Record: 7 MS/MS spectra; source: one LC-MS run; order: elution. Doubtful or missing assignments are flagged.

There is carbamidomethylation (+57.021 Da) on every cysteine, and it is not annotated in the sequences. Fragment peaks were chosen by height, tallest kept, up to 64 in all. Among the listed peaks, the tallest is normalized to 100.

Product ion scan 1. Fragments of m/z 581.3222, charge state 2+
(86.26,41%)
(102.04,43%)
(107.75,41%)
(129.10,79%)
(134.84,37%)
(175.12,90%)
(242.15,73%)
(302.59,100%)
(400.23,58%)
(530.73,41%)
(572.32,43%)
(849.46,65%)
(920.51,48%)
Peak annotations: y1 at 175.12 | y3 at 400.23 | y7 at 849.46 | b3 at 242.15 | p-18^2 at 572.32
Matches:
1) AAVASYKAPQR (90%)

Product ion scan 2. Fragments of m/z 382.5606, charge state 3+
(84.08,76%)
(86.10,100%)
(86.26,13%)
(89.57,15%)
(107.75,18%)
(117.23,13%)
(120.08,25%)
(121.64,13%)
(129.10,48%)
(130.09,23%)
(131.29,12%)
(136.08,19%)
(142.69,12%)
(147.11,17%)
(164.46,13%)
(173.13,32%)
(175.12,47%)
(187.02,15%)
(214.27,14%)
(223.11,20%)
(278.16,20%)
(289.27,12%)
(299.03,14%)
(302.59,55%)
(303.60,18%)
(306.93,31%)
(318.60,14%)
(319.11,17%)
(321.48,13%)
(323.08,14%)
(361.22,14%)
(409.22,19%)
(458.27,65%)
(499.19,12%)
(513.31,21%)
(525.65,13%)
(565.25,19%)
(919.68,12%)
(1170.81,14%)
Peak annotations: y1 at 175.12 | y3 at 361.22 | y4 at 458.27 | y5^2 at 278.16 | imm K-17 at 84.08 | imm L/I at 86.10 | imm Y at 136.08
Matches:
1) KIVYSPPVSR (90%)

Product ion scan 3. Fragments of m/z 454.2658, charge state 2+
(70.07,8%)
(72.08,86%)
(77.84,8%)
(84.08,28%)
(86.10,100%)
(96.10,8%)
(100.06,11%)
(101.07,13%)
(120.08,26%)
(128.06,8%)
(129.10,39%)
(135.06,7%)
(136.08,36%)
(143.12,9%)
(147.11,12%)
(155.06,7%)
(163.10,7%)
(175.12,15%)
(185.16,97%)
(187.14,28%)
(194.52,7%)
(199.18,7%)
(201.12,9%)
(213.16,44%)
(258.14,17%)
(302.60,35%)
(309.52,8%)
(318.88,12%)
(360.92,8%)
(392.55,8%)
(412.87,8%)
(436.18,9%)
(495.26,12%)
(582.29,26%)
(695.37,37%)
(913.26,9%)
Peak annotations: y1 at 147.11 | y4 at 495.26 | y5 at 582.29 | y6 at 695.37 | b2 at 213.16 | y1-18 at 129.10 | y2-17 at 258.14 | a2 at 185.16 | int. LS at 201.12 | int. SGYQ at 436.18 | imm V at 72.08 | imm K-17 at 84.08 | imm L/I at 86.10 | imm Q at 101.07 | imm Y at 136.08
Matches:
1) VLLSGYQK (98%)

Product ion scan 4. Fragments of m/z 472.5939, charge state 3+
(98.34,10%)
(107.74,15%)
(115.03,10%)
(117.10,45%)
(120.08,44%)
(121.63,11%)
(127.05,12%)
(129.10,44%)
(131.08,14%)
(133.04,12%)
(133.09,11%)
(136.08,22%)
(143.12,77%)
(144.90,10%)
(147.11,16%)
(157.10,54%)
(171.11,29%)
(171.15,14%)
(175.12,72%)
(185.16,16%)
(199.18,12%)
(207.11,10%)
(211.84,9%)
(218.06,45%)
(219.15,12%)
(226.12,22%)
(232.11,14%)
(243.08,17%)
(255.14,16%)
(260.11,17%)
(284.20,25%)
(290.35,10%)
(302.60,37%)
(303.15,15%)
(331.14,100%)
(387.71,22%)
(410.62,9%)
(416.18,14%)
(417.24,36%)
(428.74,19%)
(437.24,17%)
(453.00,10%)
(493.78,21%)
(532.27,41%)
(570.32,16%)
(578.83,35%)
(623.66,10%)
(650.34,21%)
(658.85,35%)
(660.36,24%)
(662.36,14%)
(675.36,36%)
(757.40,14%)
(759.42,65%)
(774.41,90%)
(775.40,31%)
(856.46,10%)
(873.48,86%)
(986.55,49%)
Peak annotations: y1 at 175.12 | y3 at 417.24 | y4 at 532.27 | y5 at 660.36 | y6 at 774.41 | y6^2 at 387.71 | y7 at 873.48 | y7^2 at 437.24 | y8 at 986.55 | y8^2 at 493.78 | y10^2 at 578.83 | y11^2 at 658.85 | b2 at 260.11 | y6-17 at 757.40 | y7-17 at 856.46 | y7-17^2 at 428.74 | y10-17^2 at 570.32 | y11-17^2 at 650.34 | a2 at 232.11 | int. GLI at 284.20 | int. CGL at 331.14 | imm C(cam) at 133.04
Matches:
1) VCGLIVNKDIER (99%)

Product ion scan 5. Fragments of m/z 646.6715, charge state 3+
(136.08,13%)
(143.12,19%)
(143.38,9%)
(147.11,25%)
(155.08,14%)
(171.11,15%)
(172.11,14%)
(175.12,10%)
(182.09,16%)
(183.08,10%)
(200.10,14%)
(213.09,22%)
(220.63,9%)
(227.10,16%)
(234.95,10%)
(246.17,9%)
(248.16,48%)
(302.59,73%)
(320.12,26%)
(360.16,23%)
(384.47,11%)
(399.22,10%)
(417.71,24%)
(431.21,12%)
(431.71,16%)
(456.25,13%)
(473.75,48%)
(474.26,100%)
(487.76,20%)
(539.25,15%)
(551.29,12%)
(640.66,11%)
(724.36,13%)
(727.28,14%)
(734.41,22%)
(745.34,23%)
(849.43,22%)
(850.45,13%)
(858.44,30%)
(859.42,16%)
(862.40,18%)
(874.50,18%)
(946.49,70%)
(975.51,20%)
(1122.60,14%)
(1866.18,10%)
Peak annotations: y1 at 147.11 | y2 at 248.16 | y4 at 474.26 | y6 at 734.41 | y7 at 849.43 | y8 at 946.49 | y8^2 at 473.75 | b2 at 200.10 | y4-18 at 456.25 | b2-18 at 182.09 | b2-17 at 183.08 | b5-18 at 539.25 | b7-18 at 724.36 | b8-17 at 862.40 | b8-18^2 at 431.21 | b8-17^2 at 431.71 | b9-18^2 at 487.76 | a2 at 172.11 | p-18^3 at 640.66 | int. PD at 213.09 | int. PE at 227.10 | int. PDF at 360.16
Matches:
1) QAEIDKGHLPDFLPETK (90%)

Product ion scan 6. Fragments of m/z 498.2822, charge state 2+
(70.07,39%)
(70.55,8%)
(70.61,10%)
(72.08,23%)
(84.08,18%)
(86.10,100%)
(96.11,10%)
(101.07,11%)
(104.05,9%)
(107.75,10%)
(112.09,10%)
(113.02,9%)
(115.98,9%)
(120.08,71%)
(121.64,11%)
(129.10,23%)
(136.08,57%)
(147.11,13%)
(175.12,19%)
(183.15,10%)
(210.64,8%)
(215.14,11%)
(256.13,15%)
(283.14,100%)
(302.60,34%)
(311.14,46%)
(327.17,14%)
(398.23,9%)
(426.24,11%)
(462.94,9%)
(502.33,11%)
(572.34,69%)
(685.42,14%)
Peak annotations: y1 at 147.11 | y6 at 572.34 | y7 at 685.42 | b2 at 311.14 | y1-18 at 129.10 | a2 at 283.14 | int. PGT at 256.13 | int. PGTA at 327.17 | int. PGTAV at 426.24 | imm P at 70.07 | imm V at 72.08 | imm K-17 at 84.08 | imm L/I at 86.10 | imm F at 120.08 | imm Y at 136.08
Matches:
1) FYIPGTAVK (90%)

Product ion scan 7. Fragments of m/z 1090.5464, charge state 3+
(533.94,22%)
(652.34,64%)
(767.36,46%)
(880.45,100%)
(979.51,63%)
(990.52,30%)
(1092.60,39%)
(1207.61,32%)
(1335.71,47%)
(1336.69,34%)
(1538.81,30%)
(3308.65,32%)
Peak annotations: y6 at 652.34 | y7 at 767.36 | y8 at 880.45 | y9 at 979.51 | y10 at 1092.60 | y13 at 1335.71
Matches:
1) ELKGAYVYLASDASTYTTGADLVIDGGYTVR (60%)

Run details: Species of origin: Aspergillus brasiliensis CBS 101740. Experimental condition: strain: CBS 101740; material: conidia; treatment: untreated control; dose: 0 J/cm2. The proteins underwent trypsin digestion. Mass spectrometer used: Q Exactive HF.